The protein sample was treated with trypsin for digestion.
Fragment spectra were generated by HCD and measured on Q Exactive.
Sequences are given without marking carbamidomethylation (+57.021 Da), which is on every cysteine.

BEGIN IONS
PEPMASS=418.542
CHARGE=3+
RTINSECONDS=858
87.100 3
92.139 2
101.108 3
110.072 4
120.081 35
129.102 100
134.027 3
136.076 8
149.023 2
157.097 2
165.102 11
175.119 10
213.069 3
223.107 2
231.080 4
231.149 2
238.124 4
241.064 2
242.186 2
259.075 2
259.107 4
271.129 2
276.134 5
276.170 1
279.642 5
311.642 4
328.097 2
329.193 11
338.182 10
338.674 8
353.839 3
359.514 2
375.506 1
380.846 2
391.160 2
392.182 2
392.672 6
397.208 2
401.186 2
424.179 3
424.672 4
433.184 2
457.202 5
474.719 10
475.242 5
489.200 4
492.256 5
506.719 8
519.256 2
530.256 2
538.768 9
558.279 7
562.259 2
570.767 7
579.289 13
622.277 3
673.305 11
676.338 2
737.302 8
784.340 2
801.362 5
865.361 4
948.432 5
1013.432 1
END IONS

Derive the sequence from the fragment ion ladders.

Precursor m/z 418.542 at 3+ works out to 1252.604 Da neutral mass.

Stepping through the y ions from the C-terminus, beginning from water plus a proton (19.018):
y1 175.119: +156.101 = R
y2 338.182: +163.063 = Y
y3 475.242: +137.060 = H
y4 622.277: +147.035 = M(+15.99)
y5 737.302: +115.025 = D
y6 865.361: +128.059 = Q
Between the last y ion and the whole peptide (MH+): 388.25 = an unresolved gap

Partial sequence: [gap 388.25]QDM[Oxidation]HYR.

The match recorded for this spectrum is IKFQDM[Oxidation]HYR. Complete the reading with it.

IKF accounts for the 388.25 gap (calc. 388.247).
Its calculated mass is 1252.602 Da, and the precursor gives 1252.604.

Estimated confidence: secure, 99%
Explained peaks:
- y1, 175.119
- y2, 338.182
- y3, 475.242
- y3^2+, 238.124
- y4, 622.277
- y4^2+, 311.642
- y5, 737.302
- y6, 865.361
- y6^2+, 433.184
- y7^2+, 506.719
- y8^2+, 570.767
- y8^3+, 380.846
- b2, 242.186
- y4-CH4SO, 558.279
- y4-CH4SO^2+, 279.642
- y5-CH4SO, 673.305
- y6-CH4SO, 801.362
- y6-CH4SO^2+, 401.186
- y6-H2O^2+, 424.179
- y6-NH3^2+, 424.672
- y7-CH4SO, 948.432
- y7-CH4SO^2+, 474.719
- y8-CH4SO^2+, 538.768
- y8-NH3^2+, 562.259
- precursor-CH4SO^3+, 397.208
- int. FQD, 391.160
- int. KFQD, 519.256
- immonium K, 101.108
- immonium H, 110.072
- immonium F, 120.081
- immonium Y, 136.076